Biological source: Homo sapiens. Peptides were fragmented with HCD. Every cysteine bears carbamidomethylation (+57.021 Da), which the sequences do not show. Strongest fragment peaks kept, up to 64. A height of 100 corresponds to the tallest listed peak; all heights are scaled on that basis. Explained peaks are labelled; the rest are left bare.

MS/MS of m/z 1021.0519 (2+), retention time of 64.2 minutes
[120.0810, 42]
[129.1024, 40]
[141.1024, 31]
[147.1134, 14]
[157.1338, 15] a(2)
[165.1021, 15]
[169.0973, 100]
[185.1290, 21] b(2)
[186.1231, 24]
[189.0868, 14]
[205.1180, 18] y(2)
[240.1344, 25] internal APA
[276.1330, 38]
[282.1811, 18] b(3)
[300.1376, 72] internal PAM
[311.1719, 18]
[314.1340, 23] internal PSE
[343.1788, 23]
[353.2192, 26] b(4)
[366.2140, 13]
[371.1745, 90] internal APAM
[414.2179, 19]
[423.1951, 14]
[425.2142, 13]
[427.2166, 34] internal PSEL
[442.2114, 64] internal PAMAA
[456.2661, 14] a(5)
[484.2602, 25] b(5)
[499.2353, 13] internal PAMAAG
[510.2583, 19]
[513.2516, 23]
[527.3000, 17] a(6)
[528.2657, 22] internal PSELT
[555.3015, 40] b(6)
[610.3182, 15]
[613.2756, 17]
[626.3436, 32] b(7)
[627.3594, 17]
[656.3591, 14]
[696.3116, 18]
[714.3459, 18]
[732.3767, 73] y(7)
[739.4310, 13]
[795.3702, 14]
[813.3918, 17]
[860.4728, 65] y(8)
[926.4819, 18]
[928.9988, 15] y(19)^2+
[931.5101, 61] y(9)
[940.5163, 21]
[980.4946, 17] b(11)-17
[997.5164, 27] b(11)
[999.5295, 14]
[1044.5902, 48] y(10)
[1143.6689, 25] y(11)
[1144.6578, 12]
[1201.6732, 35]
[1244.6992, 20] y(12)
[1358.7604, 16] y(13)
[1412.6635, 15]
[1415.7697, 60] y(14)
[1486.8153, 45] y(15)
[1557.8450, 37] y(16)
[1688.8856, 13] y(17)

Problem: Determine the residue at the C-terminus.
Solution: That is valine (V).

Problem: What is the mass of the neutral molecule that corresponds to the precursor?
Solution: Take the m/z, subtract 1.00728, multiply what remains by 2, and you get 2040.089 Da.

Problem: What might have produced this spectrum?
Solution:
1) IAPAMAAGNTVIAKPSELTSV - 99%